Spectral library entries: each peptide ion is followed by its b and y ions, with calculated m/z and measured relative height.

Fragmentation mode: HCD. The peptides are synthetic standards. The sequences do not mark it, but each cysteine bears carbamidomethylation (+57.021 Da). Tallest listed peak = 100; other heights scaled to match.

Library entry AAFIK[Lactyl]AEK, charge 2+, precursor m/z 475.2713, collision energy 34
[143.081, 27] (b2)
[147.113, 17] (y1)
[276.155, 13] (y2)
[290.150, 14] (b3)
[330.700, 3] (y5^2)
[347.193, 37] (y3)
[404.234, 9] (y6^2)
[547.309, 100] (y4)
[603.350, 2] (b5)
[660.393, 65] (y5)
[807.461, 61] (y6)
[878.498, 14] (y7)

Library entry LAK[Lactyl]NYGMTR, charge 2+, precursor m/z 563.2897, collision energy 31
[175.119, 100] (y1)
[185.128, 26] (b2)
[276.167, 24] (y2)
[385.245, 35] (b3)
[407.207, 11] (y3)
[425.710, 4] (b7^2)
[464.229, 27] (y4)
[471.229, 24] (y7^2)
[476.234, 1] (b8^2)
[499.287, 6] (b4)
[506.748, 2] (y8^2)
[627.292, 43] (y5)
[662.351, 1] (b5)
[719.372, 3] (b6)
[741.335, 78] (y6)
[850.413, 3] (b7)
[941.451, 51] (y7)
[1012.488, 29] (y8)

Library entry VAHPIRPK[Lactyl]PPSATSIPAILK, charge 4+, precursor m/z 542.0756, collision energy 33
[147.113, 9] (y1)
[171.113, 2] (b2)
[187.144, 1] (y3^2)
[260.197, 14] (y2)
[271.189, 26] (y5^2)
[308.172, 44] (b3)
[324.531, 3] (b8^3)
[327.731, 1] (y6^2)
[356.882, 5] (b9^3)
[373.281, 9] (y3)
[389.233, 1] (b10^3)
[405.224, 1] (b4)
[418.244, 2] (b11^3)
[421.771, 1] (y8^2)
[444.318, 9] (y4)
[486.293, 15] (b8^2)
[518.309, 2] (b5)
[534.819, 11] (b9^2)
[541.371, 100] (y5)
[542.310, 5] (b15^3)
[583.346, 1] (b10^2)
[598.340, 5] (b17^3)
[626.862, 22] (b11^2)
[654.455, 7] (y6)
[662.380, 18] (b12^2)
[674.410, 3] (b6)
[712.904, 8] (b13^2)
[741.487, 15] (y7)
[756.420, 5] (b14^2)
[842.535, 5] (y8)
[913.572, 1] (y9)
[953.549, 1] (b18^2)
[971.578, 18] (b8)
[1000.604, 1] (y10)
[1068.631, 1] (b9)
[1252.716, 1] (b11)
[1323.753, 2] (b12)

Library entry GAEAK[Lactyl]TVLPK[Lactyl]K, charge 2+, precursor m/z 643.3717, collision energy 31
[129.066, 19] (b2)
[147.113, 58] (y1)
[258.108, 19] (b3)
[329.146, 18] (b4)
[347.229, 17] (y2)
[365.193, 5] (b7^2)
[444.282, 100] (y3)
[470.261, 12] (b9^2)
[514.821, 2] (y8^2)
[529.262, 31] (b5)
[557.366, 23] (y4)
[570.319, 2] (b10^2)
[630.309, 9] (b6)
[656.434, 5] (y5)
[729.378, 9] (b7)
[757.482, 12] (y6)
[957.598, 14] (y7)
[1028.635, 15] (y8)

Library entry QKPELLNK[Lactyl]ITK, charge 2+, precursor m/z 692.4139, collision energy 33
[147.113, 21] (y1)
[248.160, 42] (y2)
[257.161, 2] (b2)
[361.245, 2] (y3)
[561.361, 6] (y4)
[564.337, 19] (y9^2)
[619.361, 2] (b10^2)
[628.385, 5] (y10^2)
[675.404, 16] (y5)
[788.488, 14] (y6)
[823.467, 1] (b7)
[901.572, 15] (y7)
[1030.614, 9] (y8)
[1127.667, 100] (y9)

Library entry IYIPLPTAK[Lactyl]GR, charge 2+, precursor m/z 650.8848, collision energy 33
[175.119, 6] (y1)
[232.140, 1] (y2)
[277.155, 42] (b2)
[351.201, 18] (y6^2)
[390.239, 1] (b3)
[407.743, 1] (y7^2)
[432.257, 1] (y3)
[456.269, 3] (y8^2)
[487.292, 1] (b4)
[503.294, 2] (y4)
[512.811, 2] (y9^2)
[604.341, 2] (y5)
[701.394, 43] (y6)
[814.478, 5] (y7)
[911.531, 100] (y8)
[1024.615, 5] (y9)

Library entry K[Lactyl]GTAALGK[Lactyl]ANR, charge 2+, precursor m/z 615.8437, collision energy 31
[175.119, 100] (y1)
[258.145, 42] (b2)
[289.162, 15] (y2)
[359.193, 23] (b3)
[360.199, 3] (y3)
[487.275, 3] (y9^2)
[560.315, 6] (y4)
[730.421, 27] (y6)
[801.458, 17] (y7)
[872.495, 17] (y8)
[942.525, 1] (b9)
[973.543, 32] (y9)
[1030.564, 34] (y10)

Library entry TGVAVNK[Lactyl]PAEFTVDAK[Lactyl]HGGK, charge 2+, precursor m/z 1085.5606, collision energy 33
[147.113, 5] (y1)
[159.076, 4] (b2)
[258.145, 23] (b3)
[261.156, 10] (y3)
[329.182, 29] (b4)
[398.215, 16] (y4)
[428.250, 10] (b5)
[542.293, 6] (b6)
[598.331, 7] (y5)
[669.368, 18] (y6)
[714.859, 6] (y13^2)
[742.409, 17] (b7)
[784.395, 15] (y7)
[883.463, 5] (y8)
[984.511, 11] (y9)
[1131.579, 12] (y10)
[1260.622, 8] (y11)
[1331.659, 8] (y12)
[1428.712, 100] (y13)
[1628.828, 8] (y14)
[1742.871, 12] (y15)

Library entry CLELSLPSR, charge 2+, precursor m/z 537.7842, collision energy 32
[175.119, 76] (y1)
[262.151, 5] (y2)
[274.122, 56] (b2)
[359.204, 39] (y3)
[403.165, 46] (b3)
[472.288, 11] (y4)
[559.320, 65] (y5)
[603.281, 1] (b5)
[672.404, 43] (y6)
[801.446, 100] (y7)
[914.531, 12] (y8)

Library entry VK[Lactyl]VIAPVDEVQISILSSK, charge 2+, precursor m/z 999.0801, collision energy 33
[147.113, 5] (y1)
[234.145, 3] (y2)
[300.192, 100] (b2)
[321.177, 6] (y3)
[399.260, 62] (b3)
[434.261, 6] (y4)
[512.344, 11] (b4)
[547.345, 4] (y5)
[583.381, 5] (b5)
[634.377, 16] (y6)
[707.893, 4] (y13^2)
[747.461, 7] (y7)
[875.520, 9] (y8)
[974.588, 5] (y9)
[1103.631, 8] (y10)
[1218.658, 8] (y11)
[1317.726, 4] (y12)
[1414.779, 66] (y13)
[1485.816, 23] (y14)
[1598.900, 16] (y15)
[1697.968, 9] (y16)